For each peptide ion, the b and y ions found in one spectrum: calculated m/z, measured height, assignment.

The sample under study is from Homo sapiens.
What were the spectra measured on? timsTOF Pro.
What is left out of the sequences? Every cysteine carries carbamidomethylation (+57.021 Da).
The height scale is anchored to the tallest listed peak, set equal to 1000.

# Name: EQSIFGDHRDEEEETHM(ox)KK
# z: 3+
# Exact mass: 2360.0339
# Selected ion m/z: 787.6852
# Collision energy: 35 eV
# Peak m/z,intensity,Annotation
258.108,655,b2+
275.208,1000,y2+
330.679,672,y5++
345.140,407,b3+
422.243,372,y3+
458.225,425,b4+
459.721,956,y7++
559.302,487,y4+
588.764,496,y9++
660.350,460,y5+
724.328,478,y11++
777.341,89,b7+
786.832,672,b13++
792.857,611,y12++
878.881,699,y14++
914.400,425,b8+
952.416,442,y15++
970.406,496,b16++
1008.958,805,y16++
1052.474,894,y17++

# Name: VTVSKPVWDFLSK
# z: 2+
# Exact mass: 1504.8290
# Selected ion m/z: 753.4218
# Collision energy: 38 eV
# Peak m/z,intensity,Annotation
201.123,779,b2+
234.145,480,y2+
300.192,977,b3+
347.229,370,y3+
387.224,897,b4+
494.297,653,y4+
515.319,599,b5+
609.324,1000,y5+
711.440,323,b7+
795.404,425,y6+
894.472,205,y7+
897.519,394,b8+
991.525,890,y8+
1012.546,370,b9+
1119.620,157,y9+
1206.652,346,y10+
1305.720,346,y11+

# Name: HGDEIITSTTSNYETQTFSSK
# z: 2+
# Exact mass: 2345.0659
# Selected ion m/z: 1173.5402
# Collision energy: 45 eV
# Peak m/z,intensity,Annotation
321.177,1000,y3+
439.157,786,b4+
468.245,614,y4+
552.241,314,b5+
665.325,300,b6+
697.352,586,y6+
766.373,900,b7+
798.399,171,y7+
853.405,557,b8+
1055.500,157,b10+
1090.505,386,y9+
1204.548,514,y10+

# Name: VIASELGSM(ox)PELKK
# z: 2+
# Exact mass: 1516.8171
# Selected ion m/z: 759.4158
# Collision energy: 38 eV
# Peak m/z,intensity,Annotation
213.160,217,b2+
275.208,537,y2+
284.197,670,b3+
371.229,281,b4+
388.292,296,y3+
500.271,1000,b5+
517.334,148,y4+
613.356,566,b6+
614.387,625,y5+
670.377,207,b7+
757.409,99,b8+
761.423,207,y6+
848.455,596,y7+
904.444,158,b9+
905.476,552,y8+
1018.560,310,y9+
1130.540,236,b11+
1147.603,320,y10+
1234.635,148,y11+
1305.672,276,y12+

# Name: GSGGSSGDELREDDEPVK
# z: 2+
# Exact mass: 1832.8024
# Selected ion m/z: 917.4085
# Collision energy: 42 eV
# Peak m/z,intensity,Annotation
343.234,1000,y3+
346.136,868,b5+
433.168,353,b6+
472.277,912,y4+
490.189,853,b7+
587.304,368,y5+
702.330,323,y6+
831.373,603,y7+
1003.444,368,b11+
1229.601,735,y10+
1247.513,750,b13+
1362.540,162,b14+
1491.583,162,b15+